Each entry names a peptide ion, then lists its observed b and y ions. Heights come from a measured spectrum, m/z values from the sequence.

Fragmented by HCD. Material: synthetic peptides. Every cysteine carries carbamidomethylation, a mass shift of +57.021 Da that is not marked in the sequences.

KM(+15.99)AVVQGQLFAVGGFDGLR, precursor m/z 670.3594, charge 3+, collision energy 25
> 175.119 <4> [y1]
> 337.189 <5> [b6++]
> 345.224 <10> [y3]
> 347.175 <2> [b3]
> 365.699 <3> [b7++]
> 410.719 <7> [y8++]
> 429.729 <14> [b8++]
> 446.238 <13> [y9++]
> 446.243 <13> [b4]
> 460.251 <3> [y4]
> 486.271 <24> [b9++]
> 519.772 <6> [y10++]
> 545.312 <11> [b5]
> 559.805 <15> [b10++]
> 595.324 <30> [b11++]
> 607.320 <7> [y5]
> 644.858 <4> [b12++]
> 664.341 <49> [y6]
> 673.368 <11> [b13++]
> 673.370 <11> [b6]
> 721.363 <100> [y7]
> 730.392 <5> [b7]
> 820.431 <39> [y8]
> 858.450 <18> [b8]
> 891.468 <34> [y9]
> 971.534 <16> [b9]
> 1038.537 <20> [y10]
> 1118.603 <3> [b10]
> 1151.621 <4> [y11]
> 1189.640 <10> [b11]

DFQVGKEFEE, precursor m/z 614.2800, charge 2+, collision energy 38
> 148.060 <100> [y1]
> 263.103 <99> [b2]
> 391.161 <86> [b3]
> 424.171 <11> [y3]
> 490.230 <14> [b4]
> 547.251 <4> [b5]
> 553.214 <4> [y4]
> 675.346 <2> [b6]
> 681.309 <16> [y5]
> 738.330 <56> [y6]
> 804.389 <17> [b7]
> 837.399 <21> [y7]
> 951.457 <3> [b8]
> 965.457 <2> [y8]

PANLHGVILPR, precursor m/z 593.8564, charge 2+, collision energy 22
> 175.119 <11> [y1]
> 272.172 <13> [y2]
> 283.140 <15> [b3]
> 385.256 <8> [y3]
> 396.224 <36> [b4]
> 498.340 <26> [y4]
> 509.811 <40> [y9++]
> 533.283 <64> [b5]
> 545.330 <26> [y10++]
> 590.305 <10> [b6]
> 654.430 <100> [y6]
> 791.489 <75> [y7]
> 802.457 <27> [b8]
> 904.573 <9> [y8]
> 915.541 <39> [b9]

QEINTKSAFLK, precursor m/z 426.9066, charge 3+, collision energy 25
> 147.113 <27> [y1]
> 204.136 <1> [y3++]
> 239.655 <1> [y4++]
> 258.108 <3> [b2]
> 260.197 <10> [y2]
> 283.171 <1> [y5++]
> 347.218 <6> [y6++]
> 371.193 <1> [b3]
> 397.742 <27> [y7++]
> 407.265 <11> [y3]
> 454.764 <100> [y8++]
> 478.302 <9> [y4]
> 485.235 <1> [b4]
> 510.261 <1> [b9++]
> 511.306 <69> [y9++]
> 565.334 <51> [y5]
> 575.827 <15> [y10++]
> 693.429 <8> [y6]
> 714.378 <1> [b6]
> 794.477 <6> [y7]
> 908.520 <3> [y8]
> 1019.516 <1> [b9]

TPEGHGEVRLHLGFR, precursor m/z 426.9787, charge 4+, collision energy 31
> 175.119 <12> [y1]
> 199.108 <24> [b2]
> 246.650 <4> [y4++]
> 315.180 <3> [y5++]
> 322.187 <3> [y2]
> 333.207 <7> [y8+++]
> 379.209 <31> [y3]
> 395.228 <5> [y10+++]
> 440.914 <42> [y11+++]
> 449.772 <4> [y7++]
> 459.921 <41> [y12+++]
> 482.236 <2> [b9++]
> 492.293 <19> [y4]
> 499.306 <42> [y8++]
> 502.936 <41> [y13+++]
> 535.287 <95> [y14+++]
> 563.828 <16> [y9++]
> 579.252 <2> [b6]
> 592.338 <100> [y10++]
> 629.352 <4> [y5]
> 660.868 <15> [y11++]
> 689.379 <62> [y12++]
> 742.436 <3> [y6]
> 753.900 <44> [y13++]